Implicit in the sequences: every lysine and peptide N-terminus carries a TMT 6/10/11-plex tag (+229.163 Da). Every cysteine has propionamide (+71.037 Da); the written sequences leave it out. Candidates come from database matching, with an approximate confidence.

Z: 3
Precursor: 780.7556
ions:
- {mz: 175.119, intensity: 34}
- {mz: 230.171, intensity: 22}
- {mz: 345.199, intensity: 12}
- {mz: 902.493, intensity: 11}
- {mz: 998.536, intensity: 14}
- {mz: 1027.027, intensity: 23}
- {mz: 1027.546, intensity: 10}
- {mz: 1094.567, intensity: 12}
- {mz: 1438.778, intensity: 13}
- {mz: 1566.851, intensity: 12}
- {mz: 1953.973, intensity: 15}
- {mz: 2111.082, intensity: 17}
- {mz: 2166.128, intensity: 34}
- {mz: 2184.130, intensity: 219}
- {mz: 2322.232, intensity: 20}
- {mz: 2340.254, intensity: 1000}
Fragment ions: 175.119 [y1 +R] | 902.493 [y8] | 998.536 [y16++] | 345.199 [b1 +D] | 1438.778 [b9] | 1566.851 [b11 +GA] | 1953.973 [b14 +WSN] | 1027.027 [b15++ +V] | 2166.128 [b16 +L] | 2340.254 [prec] | 230.171 [intact tag]
Peptide: DEGANAFFKGAWSNVLR (strong, 90%)
Modified residues: only the fixed ones | Molecular formula: C101[13C]8H164N26[15N]2O29 | Calculated monoisotopic mass: 2339.2428 Da | Error: +0.9 ppm | Share of listed intensity explained: 81% | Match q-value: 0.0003 | Protein: ADP/ATP translocase 1 (Slc25a4, P48962) | Measured neutral mass: 2339.245 Da | Stretches of unproven order: E2-K9, G10-A11, W12-N14

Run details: In terms of species, the sample is from Mus musculus. Sample details: material: brain myelin; mixed conditions: wild type and FA2H knockout at 6, 13 and 17 months. For digestion, trypsin was used. Measurements were performed with LTQ Orbitrap Velos as the instrument. Processing: isotope clusters collapsed and converted to charge 1; other peaks left as measured.